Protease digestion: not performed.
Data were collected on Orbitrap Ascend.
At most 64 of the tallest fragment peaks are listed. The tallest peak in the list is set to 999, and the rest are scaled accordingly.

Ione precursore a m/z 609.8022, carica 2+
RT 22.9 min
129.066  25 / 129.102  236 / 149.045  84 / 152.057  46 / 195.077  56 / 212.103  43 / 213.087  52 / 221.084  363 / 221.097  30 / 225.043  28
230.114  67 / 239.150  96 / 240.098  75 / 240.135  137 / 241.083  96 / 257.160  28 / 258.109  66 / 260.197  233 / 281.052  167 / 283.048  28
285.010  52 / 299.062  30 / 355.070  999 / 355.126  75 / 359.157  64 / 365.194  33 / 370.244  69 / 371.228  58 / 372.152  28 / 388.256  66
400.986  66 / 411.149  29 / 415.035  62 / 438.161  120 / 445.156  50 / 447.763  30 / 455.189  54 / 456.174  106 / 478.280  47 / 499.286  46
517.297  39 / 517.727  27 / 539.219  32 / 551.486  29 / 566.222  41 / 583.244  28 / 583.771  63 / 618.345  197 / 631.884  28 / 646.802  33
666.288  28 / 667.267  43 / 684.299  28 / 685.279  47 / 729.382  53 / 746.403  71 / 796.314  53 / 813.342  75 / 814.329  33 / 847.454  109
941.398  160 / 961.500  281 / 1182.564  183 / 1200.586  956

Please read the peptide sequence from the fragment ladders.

Precursor m/z 609.8022, charge 2+, neutral mass 1217.590 Da.

y series, reading in from the C-terminus, initial value water plus a proton (19.018):
y2 260.197: +241.179 = possibly K + L/I (order not shown)
y3 388.256: +128.059 = Q
y4 517.297: +129.041 = E
y5 618.345: +101.048 = T
y6 746.403: +128.058 = Q
y7 847.454: +101.051 = T
y8 961.500: +114.046 = N
Delta (MH+ - last y): 257.10 = possibly A + W, or E + Q (order not shown)

b ladder, read from the N-terminal end, beginning with a proton (1.007):
b2 258.109: +257.102 = possibly A + W, or E + Q (order not shown)
b3 372.152: +114.043 = N

Together the steps give [gap 257.102]NTQTEQ[gap 241.179], with each open stretch written as its mass.

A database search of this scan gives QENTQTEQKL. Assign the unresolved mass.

- QE: calculated 257.101, observed 257.102
- KL: calculated 241.179, observed 241.179
Its calculated mass is 1217.589 Da, and the precursor gives 1217.590.

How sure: 0.99
What each peak is: [(230.114, "a2"), (240.098, "b2-H2O"), (241.083, "b2-NH3"), (258.109, "b2"), (260.197, "y2"), (355.126, "b3-NH3"), (359.157, "int QTE"), (365.194, "y6-NH3++"), (370.244, "y3-H2O"), (371.228, "y3-NH3"), (372.152, "b3"), (388.256, "y3"), (455.189, "b4-H2O"), (456.174, "b4-NH3"), (499.286, "y4-H2O"), (517.297, "y4"), (583.244, "b5-H2O"), (618.345, "y5"), (684.299, "b6-H2O"), (685.279, "b6-NH3"), (729.382, "y6-NH3"), (746.403, "y6"), (813.342, "b7-H2O"), (814.329, "b7-NH3"), (847.454, "y7"), (941.398, "b8-H2O"), (961.500, "y8")]